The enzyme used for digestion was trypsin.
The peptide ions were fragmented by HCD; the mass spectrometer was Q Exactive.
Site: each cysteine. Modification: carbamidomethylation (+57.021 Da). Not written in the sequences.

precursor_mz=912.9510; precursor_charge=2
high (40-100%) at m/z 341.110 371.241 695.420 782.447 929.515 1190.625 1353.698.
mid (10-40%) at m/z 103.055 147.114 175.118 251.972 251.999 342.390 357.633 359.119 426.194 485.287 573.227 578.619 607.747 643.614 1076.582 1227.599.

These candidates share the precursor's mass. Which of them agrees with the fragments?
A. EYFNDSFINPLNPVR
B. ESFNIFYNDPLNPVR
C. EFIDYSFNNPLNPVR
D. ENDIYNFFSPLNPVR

Result: D, ENDIYNFFSPLNPVR.

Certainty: 99%
Fragment assignments:
* 1190.625 = y10
* 341.110 = b3-H2O
* 929.515 = y8
* 782.447 = y7
* 695.420 = y6
* 1353.698 = y11
* 371.241 = y3
* 359.119 = b3
* 1076.582 = y9
* 175.118 = y1
* 485.287 = y4